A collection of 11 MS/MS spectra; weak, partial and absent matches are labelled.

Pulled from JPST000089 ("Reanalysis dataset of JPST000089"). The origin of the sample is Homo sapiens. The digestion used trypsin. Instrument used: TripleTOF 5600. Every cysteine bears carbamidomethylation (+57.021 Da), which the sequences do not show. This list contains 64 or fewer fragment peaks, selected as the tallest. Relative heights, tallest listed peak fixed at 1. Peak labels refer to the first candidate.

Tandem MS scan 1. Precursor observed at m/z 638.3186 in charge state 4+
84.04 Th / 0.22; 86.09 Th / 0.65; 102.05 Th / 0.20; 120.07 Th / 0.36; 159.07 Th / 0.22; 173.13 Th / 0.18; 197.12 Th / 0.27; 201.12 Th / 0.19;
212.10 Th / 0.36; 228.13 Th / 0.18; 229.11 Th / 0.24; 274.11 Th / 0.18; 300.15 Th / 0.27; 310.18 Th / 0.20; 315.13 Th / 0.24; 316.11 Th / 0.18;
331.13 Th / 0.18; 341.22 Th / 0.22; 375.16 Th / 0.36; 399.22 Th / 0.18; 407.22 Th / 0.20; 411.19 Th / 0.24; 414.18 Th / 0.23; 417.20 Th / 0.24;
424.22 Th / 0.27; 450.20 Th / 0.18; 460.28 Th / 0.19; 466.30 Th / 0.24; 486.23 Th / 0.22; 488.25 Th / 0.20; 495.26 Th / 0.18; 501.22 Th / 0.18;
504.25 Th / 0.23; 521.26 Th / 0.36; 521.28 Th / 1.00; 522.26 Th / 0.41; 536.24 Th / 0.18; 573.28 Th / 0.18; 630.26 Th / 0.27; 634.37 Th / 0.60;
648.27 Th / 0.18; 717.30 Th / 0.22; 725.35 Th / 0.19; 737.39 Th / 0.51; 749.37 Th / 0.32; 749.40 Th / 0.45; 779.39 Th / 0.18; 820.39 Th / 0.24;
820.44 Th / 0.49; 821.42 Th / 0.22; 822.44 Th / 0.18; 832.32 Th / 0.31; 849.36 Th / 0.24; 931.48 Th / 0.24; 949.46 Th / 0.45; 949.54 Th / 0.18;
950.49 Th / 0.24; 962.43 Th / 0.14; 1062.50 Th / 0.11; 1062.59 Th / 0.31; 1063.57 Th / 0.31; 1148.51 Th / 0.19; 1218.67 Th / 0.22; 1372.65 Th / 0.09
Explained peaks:
y2: 310.18
y3: 424.22
y4: 521.28
y5: 634.37
y6: 749.40
y7: 820.44
y8: 949.46
y11: 1218.67
b6: 648.27
b8: 849.36
b9: 962.43
b11: 1148.51
y4-NH3: 504.25
b5-H2O: 501.22
b6-H2O: 630.26
b7-H2O: 717.30
b8-NH3: 832.32
ESN internal: 331.13
LAGV internal: 341.22
SLES internal: 417.20
Peptide call: SACSLESNLEGLAGVLEADLPNYK - 0.90

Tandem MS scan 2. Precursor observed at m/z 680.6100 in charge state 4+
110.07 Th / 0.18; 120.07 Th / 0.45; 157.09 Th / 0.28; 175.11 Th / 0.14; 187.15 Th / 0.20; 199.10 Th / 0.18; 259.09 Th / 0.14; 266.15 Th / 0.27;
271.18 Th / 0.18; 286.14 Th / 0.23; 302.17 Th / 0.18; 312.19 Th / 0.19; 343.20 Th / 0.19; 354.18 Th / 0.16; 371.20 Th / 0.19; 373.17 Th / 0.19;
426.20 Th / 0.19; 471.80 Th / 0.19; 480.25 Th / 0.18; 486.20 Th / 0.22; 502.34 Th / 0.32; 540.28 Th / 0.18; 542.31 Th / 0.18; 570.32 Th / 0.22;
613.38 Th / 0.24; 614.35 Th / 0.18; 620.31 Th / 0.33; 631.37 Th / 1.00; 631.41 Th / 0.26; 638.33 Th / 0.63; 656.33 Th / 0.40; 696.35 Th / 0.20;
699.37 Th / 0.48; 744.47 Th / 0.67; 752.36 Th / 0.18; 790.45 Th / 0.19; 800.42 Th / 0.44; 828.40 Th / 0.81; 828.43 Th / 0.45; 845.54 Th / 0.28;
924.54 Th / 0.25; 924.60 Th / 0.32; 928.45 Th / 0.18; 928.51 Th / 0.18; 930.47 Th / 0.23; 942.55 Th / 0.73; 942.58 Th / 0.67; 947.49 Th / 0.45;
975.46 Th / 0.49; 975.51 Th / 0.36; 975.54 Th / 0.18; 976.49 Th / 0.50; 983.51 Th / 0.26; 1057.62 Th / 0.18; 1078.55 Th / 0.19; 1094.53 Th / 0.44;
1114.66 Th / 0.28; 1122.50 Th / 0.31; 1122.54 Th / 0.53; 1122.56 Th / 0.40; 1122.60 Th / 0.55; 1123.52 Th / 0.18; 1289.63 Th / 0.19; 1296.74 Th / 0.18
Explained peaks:
y4: 502.34
y5: 631.37
y6: 744.47
y8: 942.55
y11(2+): 614.35
b4: 570.32
b5: 699.37
b6: 828.40
b7: 975.46
b8: 1122.54
y2-NH3: 271.18
y5-H2O: 613.38
y8-H2O: 924.54
y12-H2O: 1296.74
y15-H2O(2+): 790.45
PTL internal: 312.19
SLGD internal: 373.17
Peptide call: RQWVEEFFPSVSLGDPTLETLLR - 0.90

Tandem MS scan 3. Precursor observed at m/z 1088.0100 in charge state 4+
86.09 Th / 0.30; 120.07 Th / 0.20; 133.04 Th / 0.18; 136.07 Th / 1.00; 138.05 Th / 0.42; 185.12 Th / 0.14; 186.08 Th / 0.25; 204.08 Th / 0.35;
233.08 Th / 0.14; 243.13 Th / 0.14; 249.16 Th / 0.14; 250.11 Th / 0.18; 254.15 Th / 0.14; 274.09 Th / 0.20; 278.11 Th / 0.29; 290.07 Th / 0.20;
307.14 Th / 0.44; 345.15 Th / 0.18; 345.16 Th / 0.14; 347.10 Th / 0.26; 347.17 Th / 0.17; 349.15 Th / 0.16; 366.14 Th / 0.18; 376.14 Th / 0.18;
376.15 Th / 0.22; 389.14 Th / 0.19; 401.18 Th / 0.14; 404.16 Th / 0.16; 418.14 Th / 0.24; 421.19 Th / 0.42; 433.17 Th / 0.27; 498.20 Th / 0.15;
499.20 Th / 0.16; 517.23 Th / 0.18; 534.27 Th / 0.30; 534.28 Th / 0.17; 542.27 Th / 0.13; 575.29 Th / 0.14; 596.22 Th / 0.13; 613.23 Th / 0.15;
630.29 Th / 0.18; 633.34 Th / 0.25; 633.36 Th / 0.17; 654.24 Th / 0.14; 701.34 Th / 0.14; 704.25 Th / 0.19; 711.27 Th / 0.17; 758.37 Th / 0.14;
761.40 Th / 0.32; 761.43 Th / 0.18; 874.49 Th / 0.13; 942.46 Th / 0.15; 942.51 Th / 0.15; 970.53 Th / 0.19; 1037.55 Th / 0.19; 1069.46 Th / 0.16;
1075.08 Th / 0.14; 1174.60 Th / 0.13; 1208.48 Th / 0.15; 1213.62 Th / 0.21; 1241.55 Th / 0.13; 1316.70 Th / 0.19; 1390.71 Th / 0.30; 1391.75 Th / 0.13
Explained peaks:
y3: 421.19
y4: 534.27
y5: 633.34
y6: 761.40
y7: 874.49
y8: 1037.55
y9: 1174.60
b3: 345.16
y3-NH3: 404.16
Peptide call: ALCEGPYDYDGYNYLEYNADLFQAITDHYIQVLNCK - 0.60; alternatively another sequence or form - 0.40

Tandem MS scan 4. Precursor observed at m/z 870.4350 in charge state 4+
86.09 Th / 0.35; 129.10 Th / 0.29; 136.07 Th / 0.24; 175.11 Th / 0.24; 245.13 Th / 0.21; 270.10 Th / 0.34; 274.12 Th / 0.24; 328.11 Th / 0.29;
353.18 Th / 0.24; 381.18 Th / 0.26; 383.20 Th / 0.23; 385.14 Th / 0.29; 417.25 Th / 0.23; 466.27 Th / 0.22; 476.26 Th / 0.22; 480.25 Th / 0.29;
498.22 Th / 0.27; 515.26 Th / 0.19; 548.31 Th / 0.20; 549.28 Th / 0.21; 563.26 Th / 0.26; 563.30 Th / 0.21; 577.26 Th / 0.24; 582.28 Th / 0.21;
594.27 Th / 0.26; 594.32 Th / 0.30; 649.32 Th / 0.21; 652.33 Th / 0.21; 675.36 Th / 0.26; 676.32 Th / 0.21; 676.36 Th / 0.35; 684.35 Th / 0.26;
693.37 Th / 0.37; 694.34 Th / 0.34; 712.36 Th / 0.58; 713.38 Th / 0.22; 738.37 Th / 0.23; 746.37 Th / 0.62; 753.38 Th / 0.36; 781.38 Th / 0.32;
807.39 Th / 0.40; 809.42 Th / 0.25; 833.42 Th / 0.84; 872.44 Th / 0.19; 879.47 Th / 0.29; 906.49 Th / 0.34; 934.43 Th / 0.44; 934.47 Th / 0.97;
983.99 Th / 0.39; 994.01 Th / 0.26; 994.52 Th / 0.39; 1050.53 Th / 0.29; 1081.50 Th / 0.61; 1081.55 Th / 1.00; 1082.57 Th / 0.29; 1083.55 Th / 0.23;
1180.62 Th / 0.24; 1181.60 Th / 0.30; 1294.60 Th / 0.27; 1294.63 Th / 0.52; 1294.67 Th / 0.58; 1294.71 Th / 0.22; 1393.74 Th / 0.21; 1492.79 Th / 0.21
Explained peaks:
y3: 417.25
y6: 746.37
y7: 833.42
y8: 934.43
y9: 1081.50
y11: 1294.63
y18(2+): 994.01
b4: 383.20
b5: 498.22
b7: 712.36
b8: 809.42
y10-NH3(2+): 582.28
b7-H2O: 694.34
GPDD internal: 385.14
PDGPL internal: 480.25
Peptide call: LGPDDTLPGPELSAEPDGPLNVNVFTSAEELER - 0.90

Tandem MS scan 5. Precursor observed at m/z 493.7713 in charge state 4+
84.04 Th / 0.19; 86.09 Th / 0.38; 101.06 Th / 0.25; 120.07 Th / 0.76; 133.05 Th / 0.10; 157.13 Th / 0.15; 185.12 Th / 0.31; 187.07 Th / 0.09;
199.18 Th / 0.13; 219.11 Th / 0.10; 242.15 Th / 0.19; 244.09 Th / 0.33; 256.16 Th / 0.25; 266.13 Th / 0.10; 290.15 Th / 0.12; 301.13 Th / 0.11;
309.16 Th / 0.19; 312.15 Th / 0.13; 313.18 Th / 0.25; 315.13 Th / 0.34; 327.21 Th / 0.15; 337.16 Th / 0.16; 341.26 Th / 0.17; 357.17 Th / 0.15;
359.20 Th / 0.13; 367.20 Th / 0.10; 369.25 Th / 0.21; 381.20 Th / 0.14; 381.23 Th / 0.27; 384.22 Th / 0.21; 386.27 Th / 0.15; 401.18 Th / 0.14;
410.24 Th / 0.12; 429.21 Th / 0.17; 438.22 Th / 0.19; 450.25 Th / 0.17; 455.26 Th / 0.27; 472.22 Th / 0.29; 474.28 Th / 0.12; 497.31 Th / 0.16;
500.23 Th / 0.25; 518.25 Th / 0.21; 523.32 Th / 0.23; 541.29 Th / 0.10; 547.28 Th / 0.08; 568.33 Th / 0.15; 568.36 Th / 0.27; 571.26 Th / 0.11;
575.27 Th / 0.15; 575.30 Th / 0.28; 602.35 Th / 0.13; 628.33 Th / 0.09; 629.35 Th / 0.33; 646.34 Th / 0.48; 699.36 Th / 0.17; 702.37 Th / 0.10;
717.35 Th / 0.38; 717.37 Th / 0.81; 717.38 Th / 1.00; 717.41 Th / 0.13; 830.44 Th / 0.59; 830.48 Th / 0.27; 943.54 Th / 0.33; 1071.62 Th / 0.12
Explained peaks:
y5: 575.30
y6: 646.34
y7: 717.37
y8: 830.44
y9: 943.54
b3: 256.16
b4: 369.25
b5: 497.31
y2-NH3(2+): 101.06
a4: 341.26
AGH internal: 266.13
ADQ internal: 315.13
AAGH internal: 337.16
Peptide call: IAALQAFADQLIAAGHYAK - 0.90

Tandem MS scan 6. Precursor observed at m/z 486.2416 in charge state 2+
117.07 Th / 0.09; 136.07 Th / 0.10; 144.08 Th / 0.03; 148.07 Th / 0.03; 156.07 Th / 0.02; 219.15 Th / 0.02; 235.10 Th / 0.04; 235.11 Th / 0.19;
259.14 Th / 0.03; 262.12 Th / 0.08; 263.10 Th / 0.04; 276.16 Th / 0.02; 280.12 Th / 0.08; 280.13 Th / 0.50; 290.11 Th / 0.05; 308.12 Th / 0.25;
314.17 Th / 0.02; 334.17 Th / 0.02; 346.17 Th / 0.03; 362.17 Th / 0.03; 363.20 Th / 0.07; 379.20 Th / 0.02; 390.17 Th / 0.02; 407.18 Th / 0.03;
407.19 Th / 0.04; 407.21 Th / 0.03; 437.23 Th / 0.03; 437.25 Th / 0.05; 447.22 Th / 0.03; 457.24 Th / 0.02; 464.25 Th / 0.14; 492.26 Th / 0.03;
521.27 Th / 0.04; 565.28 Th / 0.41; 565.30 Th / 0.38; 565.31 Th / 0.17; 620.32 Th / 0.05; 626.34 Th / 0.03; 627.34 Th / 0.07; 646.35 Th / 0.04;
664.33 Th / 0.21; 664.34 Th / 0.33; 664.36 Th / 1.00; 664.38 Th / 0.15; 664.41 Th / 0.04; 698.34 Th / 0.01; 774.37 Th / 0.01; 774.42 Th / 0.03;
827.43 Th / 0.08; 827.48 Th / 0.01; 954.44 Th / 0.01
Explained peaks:
y6: 664.34
b3: 407.21
b5: 565.28
b3-NH3: 390.17
Peptide call: (ac)-HQVSATMR - 0.90

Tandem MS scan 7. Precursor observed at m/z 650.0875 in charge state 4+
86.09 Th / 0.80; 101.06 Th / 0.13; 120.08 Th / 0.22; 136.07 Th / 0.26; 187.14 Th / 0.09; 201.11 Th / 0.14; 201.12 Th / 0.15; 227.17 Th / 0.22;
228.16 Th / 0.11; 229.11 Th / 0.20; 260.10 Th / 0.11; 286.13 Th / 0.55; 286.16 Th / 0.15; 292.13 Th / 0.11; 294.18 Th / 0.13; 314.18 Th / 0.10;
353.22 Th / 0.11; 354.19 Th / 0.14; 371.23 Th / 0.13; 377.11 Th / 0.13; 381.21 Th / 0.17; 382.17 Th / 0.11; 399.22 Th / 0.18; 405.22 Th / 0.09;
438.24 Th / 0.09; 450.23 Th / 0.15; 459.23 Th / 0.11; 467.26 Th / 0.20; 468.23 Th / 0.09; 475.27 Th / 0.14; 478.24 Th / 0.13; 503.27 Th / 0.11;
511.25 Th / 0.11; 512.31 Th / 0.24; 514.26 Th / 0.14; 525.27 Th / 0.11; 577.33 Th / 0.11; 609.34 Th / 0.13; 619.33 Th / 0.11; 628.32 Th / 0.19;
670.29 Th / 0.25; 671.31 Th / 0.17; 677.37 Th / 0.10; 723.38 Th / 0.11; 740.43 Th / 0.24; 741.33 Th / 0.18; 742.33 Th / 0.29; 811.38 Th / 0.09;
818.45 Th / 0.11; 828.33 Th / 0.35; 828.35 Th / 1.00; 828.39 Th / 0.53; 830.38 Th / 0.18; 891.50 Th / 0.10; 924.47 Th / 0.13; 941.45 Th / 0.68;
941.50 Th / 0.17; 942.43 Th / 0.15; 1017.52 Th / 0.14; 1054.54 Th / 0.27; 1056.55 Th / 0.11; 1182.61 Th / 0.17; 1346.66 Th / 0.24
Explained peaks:
y2: 294.18
y3: 381.21
y5: 670.29
y6: 741.33
y7: 828.35
y8: 941.45
y9: 1054.54
b4: 399.22
b5: 512.31
b7: 740.43
b10: 941.50
a4: 371.23
CES internal: 377.11
Peptide call: GDLLIDIGSGPTIYQLLSACESFK - 0.90

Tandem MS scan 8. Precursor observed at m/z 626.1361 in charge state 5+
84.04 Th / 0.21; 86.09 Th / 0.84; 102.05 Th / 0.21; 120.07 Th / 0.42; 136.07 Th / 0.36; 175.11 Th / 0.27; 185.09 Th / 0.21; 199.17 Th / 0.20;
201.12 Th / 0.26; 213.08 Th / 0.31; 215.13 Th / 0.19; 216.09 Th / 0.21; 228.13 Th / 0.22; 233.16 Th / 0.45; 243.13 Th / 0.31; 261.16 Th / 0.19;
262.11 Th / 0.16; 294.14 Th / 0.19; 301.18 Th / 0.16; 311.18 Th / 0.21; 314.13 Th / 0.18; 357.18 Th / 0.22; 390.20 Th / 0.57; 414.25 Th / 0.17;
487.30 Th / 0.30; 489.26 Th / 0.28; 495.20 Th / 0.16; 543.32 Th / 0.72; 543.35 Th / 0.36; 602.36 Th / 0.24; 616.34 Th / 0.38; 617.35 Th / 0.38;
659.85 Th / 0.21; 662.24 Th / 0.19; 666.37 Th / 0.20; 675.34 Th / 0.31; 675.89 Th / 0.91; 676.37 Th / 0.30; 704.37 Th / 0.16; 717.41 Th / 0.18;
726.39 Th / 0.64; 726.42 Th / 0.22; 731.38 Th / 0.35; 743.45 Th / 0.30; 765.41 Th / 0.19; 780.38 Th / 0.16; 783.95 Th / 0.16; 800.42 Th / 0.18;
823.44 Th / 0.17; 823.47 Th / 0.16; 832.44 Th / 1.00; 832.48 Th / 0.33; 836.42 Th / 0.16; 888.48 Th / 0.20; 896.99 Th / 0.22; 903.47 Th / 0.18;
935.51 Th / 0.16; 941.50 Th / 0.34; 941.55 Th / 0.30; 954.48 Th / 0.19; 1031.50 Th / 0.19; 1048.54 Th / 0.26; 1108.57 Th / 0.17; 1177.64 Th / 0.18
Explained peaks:
y4: 487.30
y5: 616.34
y6: 731.38
y8: 941.50
y12(2+): 675.89
y13(2+): 726.39
y15(2+): 832.44
b2: 261.16
b3: 390.20
b4: 489.26
b6: 780.38
b10: 1108.57
y6-H2O(2+): 357.18
y13-H2O(2+): 717.41
y15-H2O(2+): 823.44
PGR internal: 311.18
Peptide call: FLEVQYLTGGLIEPDTPGRVPLDEALQR - 0.90

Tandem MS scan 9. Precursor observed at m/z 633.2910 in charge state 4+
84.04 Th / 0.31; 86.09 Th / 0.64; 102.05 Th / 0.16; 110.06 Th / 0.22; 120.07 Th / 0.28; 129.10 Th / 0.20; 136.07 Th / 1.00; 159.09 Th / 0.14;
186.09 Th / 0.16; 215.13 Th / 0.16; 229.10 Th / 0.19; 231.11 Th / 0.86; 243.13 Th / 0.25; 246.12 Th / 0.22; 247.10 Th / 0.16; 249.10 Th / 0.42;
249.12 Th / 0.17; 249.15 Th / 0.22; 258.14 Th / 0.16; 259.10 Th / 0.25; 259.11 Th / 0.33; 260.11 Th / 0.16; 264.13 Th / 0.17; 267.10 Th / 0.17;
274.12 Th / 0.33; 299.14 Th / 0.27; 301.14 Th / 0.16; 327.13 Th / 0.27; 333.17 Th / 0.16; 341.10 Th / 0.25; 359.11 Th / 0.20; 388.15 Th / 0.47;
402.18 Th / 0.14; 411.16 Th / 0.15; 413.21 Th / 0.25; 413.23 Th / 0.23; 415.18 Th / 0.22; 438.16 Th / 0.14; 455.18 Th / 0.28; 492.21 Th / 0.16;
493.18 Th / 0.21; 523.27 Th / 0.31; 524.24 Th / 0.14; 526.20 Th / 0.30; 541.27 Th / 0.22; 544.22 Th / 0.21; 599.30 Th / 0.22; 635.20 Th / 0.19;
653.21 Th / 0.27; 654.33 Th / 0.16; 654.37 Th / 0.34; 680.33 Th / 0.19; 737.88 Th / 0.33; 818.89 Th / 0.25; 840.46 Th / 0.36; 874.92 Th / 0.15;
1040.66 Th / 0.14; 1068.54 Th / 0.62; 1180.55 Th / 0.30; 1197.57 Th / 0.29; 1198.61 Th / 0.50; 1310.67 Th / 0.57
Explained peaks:
y4: 541.27
y5: 654.37
y6: 840.46
y8: 1068.54
y9: 1197.57
y9(2+): 599.30
y10: 1310.67
y12(2+): 818.89
y4-H2O: 523.27
y4-NH3: 524.24
y9-NH3: 1180.55
b2-H2O: 259.11
b3-H2O: 388.15
b5-H2O: 635.20
a2: 249.12
CIQ internal: 402.18
ENNW internal: 544.22
Peptide call: EFESCIQYYLENNWLQHEK - 0.90

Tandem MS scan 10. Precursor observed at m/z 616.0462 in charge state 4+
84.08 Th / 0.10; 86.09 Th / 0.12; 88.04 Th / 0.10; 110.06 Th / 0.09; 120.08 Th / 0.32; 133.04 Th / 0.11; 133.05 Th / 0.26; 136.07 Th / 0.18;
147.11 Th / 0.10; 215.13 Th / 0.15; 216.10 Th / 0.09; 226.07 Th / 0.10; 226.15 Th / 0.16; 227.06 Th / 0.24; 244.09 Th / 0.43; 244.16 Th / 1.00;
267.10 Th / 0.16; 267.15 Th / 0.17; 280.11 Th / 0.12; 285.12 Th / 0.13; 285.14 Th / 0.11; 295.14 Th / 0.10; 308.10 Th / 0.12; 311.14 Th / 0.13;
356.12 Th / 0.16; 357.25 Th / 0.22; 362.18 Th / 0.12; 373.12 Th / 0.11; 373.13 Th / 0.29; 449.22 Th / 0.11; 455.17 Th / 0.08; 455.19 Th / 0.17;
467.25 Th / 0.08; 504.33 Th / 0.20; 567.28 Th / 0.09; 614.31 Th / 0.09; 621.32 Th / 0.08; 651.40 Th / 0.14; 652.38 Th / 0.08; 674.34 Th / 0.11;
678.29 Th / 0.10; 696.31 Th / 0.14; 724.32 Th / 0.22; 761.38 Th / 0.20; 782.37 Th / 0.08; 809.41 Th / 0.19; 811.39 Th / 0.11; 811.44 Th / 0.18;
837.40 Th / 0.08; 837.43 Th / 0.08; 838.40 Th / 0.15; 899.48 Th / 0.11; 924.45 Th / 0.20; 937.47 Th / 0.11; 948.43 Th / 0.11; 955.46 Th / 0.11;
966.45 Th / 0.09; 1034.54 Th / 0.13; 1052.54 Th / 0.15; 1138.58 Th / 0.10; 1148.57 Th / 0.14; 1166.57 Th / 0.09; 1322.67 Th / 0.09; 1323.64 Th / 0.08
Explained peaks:
y1: 147.11
y3: 357.25
y5: 651.40
y8: 955.46
y9: 1052.54
b2: 244.09
b3: 373.13
b13(2+): 782.37
y2-H2O: 226.15
y8-H2O: 937.47
b3-NH3: 356.12
b11-H2O(2+): 696.31
a2: 216.10
Peptide call: DQELYFFHELSPGSCFFLPK - 0.90

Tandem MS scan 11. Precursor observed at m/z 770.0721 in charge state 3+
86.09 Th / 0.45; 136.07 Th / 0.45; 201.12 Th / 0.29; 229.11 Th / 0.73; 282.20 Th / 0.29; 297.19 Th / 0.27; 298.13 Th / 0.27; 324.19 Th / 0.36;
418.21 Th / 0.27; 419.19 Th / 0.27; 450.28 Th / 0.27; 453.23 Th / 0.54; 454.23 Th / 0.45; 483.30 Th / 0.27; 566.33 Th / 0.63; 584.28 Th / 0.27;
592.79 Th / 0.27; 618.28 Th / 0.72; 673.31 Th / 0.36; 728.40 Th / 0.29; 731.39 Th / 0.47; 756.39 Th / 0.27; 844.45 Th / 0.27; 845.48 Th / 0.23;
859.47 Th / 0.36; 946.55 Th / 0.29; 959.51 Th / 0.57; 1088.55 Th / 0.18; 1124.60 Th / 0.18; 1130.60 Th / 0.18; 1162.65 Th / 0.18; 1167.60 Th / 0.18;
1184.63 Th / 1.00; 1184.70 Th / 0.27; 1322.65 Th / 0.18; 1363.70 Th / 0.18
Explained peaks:
y3: 419.19
y5: 618.28
y7: 844.45
y10(2+): 592.79
b3: 324.19
b4: 453.23
b10: 1124.60
y10-NH3(2+): 584.28
b9-H2O: 946.55
PQDL internal: 454.23
Peptide call: (pyro)-QLVEIILTACPQDLIQAEDR - 0.90